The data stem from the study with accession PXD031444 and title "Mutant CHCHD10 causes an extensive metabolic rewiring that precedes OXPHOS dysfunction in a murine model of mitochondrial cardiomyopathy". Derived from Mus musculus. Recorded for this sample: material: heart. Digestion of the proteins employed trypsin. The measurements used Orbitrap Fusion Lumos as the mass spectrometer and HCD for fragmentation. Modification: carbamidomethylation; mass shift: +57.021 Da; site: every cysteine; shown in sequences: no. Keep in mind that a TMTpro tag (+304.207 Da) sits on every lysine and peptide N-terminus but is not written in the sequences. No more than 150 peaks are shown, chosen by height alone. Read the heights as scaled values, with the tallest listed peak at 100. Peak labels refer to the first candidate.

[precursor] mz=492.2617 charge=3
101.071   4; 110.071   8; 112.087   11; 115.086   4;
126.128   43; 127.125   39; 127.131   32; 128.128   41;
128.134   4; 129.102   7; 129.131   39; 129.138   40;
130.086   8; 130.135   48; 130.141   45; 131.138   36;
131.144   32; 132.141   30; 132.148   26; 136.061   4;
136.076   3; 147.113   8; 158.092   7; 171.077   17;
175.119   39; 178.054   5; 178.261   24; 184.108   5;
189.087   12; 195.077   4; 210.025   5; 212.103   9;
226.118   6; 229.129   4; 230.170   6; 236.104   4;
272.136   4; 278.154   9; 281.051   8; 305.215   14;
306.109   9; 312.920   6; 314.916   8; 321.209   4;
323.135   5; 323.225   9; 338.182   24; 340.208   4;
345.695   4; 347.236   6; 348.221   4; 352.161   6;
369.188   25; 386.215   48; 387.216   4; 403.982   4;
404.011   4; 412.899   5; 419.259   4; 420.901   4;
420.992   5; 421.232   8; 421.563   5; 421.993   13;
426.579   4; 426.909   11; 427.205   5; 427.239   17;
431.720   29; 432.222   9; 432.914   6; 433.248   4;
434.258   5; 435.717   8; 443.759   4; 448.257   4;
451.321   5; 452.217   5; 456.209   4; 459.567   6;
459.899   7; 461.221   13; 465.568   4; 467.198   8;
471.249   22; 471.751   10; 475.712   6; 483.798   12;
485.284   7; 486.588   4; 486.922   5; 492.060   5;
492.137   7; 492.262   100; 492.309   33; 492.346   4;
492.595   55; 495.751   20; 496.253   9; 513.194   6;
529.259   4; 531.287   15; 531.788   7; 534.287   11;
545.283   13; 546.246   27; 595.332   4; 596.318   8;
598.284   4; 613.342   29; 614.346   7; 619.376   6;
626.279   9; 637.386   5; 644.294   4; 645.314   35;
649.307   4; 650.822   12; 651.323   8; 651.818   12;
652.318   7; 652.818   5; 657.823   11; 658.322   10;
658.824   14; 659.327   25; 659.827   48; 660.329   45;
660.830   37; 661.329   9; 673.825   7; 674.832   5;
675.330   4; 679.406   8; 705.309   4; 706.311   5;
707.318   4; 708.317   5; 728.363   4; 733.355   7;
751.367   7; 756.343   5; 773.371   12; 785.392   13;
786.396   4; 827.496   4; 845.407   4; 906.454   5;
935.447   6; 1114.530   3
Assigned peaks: y(1) +R 175.119, y(3) +PN 386.215, y(4) +V 485.284, y(5) +Q 613.342, y(6) +D 728.363, y(7) +G 785.392, y(8)++ +R 471.249, b(1) +N 419.259, b(2) +D 534.287, b(3)++ +R 345.695, b(5)++ +GD 431.720, b(6)++ +Q 495.751, b(7)++ +V 545.283, y(1)-NH3 158.092, y(2)-NH3 272.136, y(3)-NH3 369.188, y(5)-NH3 596.318, b(5)-NH3 845.407, precursor-NH3+++ 486.588, precursor+++ 492.262, immonium Q 101.071, immonium R-NH3 112.087, cleaved tag 305.215, reporter 126.128, reporter 127.125, reporter 127.131, reporter 128.128, reporter 128.134, reporter 129.131, reporter 129.138, reporter 130.135, reporter 130.141, reporter 131.138, reporter 131.144, reporter 132.141, reporter 132.148, y(3) isotope 387.216, b(5)++ isotope 432.222, y(8)++ isotope 471.751, precursor-NH3+++ isotope 486.922, precursor+++ isotope 492.595, b(6)++ isotope 496.253, y(5) isotope 614.346, y(7) isotope 786.396
Potential peptides:
* NDRGDQVPNR [0.99]
PTMs: only the fixed ones
Precursor mass error: +1.6 ppm
Backbone bonds with an ion: 8 of 9
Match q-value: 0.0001
Organism: Mus musculus
Order not fixed by the main ion series: P8-N9